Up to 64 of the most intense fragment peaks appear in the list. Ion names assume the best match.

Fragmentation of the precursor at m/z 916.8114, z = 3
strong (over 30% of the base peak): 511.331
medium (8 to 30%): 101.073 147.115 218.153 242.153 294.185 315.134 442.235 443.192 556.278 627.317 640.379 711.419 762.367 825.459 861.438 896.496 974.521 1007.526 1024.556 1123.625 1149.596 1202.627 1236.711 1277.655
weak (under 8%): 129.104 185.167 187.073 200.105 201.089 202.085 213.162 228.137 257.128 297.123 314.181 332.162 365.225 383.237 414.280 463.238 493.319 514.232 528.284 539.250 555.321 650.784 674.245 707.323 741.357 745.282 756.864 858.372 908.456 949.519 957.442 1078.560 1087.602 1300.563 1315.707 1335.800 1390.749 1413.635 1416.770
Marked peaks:
y5 511.331
b4 443.192
b5 556.278
y10 1024.556
y9 896.496
y8 825.459
y2 218.153
y11 1123.625
b3 315.134
imm Q 101.073
y12 1236.711
internal-QI 242.153
b6 627.317
y1 147.115
internal-PPV 294.185
y6 640.379
y7 711.419
y10-NH3 1007.526
internal-QQ 257.128
internal-LV 213.162
b12 1300.563
y4 414.280
b2 187.073
internal-SN 202.085
internal-PPVA 365.225
b5-NH3 539.250
internal-VQ 228.137
internal-LV-CO 185.167
y1-H2O 129.104
a5 528.284
internal-AQ 200.105
b3-H2O 297.123
b7 741.357
b13 1413.635
Sequence: DAQQIANDSNQDLVLVQANAEPPVAK (prob. 99%)
Modifications: none; Molecular formula: C116H190N34O43; Calculated monoisotopic mass: 2747.3726 Da; Mass error: +14.5 ppm; Matched intensity: 69%; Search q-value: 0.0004; Neutral mass: 2747.412 Da; Residues the ladder does not order: D1-A2, D8-D12, P23-V24
Apparently also in the isolation window: AELQIQAEAM(ox)TAALVEK [z=2] - b2 201.089, b4 442.235, b5 555.321, y9 949.519, y10 1078.560, y11 1149.596, y12 1277.655, y13 1390.749

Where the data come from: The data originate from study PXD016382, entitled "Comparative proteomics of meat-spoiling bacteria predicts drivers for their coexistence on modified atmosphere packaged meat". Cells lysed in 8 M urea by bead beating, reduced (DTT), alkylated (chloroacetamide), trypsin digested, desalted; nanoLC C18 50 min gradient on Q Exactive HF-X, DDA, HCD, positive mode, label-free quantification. The sample: material: bacterial cells; medium: meat simulation medium; time: exponential growth phase. Peptides were generated by digestion with trypsin. Tandem mass spectra were obtained on Q Exactive HF-X by means of HCD fragmentation.